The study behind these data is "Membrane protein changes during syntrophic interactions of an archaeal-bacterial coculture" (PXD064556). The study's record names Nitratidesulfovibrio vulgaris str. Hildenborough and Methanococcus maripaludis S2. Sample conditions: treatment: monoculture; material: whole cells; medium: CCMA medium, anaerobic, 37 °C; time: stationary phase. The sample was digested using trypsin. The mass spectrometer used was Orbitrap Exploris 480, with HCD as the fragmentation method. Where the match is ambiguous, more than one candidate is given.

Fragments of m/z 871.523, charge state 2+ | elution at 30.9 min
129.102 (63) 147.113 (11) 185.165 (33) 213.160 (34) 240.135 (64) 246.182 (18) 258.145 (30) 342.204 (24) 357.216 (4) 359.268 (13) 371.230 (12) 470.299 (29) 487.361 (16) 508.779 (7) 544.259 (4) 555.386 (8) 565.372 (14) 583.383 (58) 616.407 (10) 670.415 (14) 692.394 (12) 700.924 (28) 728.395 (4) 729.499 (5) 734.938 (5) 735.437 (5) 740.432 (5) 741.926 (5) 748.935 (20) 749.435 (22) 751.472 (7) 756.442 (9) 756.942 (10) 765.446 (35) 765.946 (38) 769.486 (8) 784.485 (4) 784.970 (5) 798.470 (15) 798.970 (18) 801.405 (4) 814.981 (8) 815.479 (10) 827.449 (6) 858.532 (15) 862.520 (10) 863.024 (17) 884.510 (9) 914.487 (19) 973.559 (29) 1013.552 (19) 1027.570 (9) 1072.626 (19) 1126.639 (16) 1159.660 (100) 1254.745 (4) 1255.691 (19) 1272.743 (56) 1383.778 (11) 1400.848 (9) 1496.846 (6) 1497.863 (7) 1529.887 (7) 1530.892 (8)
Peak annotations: 147.113 = y1 +K; 246.182 = y2 +V; 359.268 = y3 +I; 487.361 = y4 +K; 616.407 = y5 +E; 858.532 = y7 +EI; 973.559 = y8 +D; 1072.626 = y9 +V; 1159.660 = y10 +S; 1272.743 = y11 +I; 1400.848 = y12 +K; 700.924 = y12(2+); 1529.887 = y13 +E; 765.446 = y13(2+); 814.981 = y14(2+) +V; 213.160 = b2 +LV; 342.204 = b3 +E; 470.299 = b4 +K; 583.383 = b5 +I; 670.415 = b6 +S; 769.486 = b7 +V; 884.510 = b8 +D; 1013.552 = b9 +E; 1126.639 = b10 +I; 1255.691 = b11 +E; 1383.778 = b12 +K; 692.394 = b12(2+); 748.935 = b13(2+) +I; 798.470 = b14(2+) +V; 129.102 = y1-18; 1254.745 = y11-18; 756.442 = y13-18(2+); 565.372 = b5-18; 751.472 = b7-18; 185.165 = a2; 555.386 = a5; 862.520 = prec-18(2+); 240.135 = internal EK-18; 258.145 = internal EK; 357.216 = internal VEK; 371.230 = internal EKI; 749.435 = b13(2+) M+1; 756.942 = y13-18(2+) M+1; 765.946 = y13(2+) M+1; 798.970 = b14(2+) M+1; 815.479 = y14(2+) M+1; 863.024 = prec-18(2+) M+1; 1530.892 = y13 M+1
Plausible peptides:
- LVEKISVDEIEKIVK	firm, 99%
Calculated mass: 1741.0237 Da | Backbone bonds with an ion: 14 of 14 | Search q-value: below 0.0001 | Protein match: Proteasome subunit alpha (psmA, Q6M0L9) | Observed mass: 1741.031 Da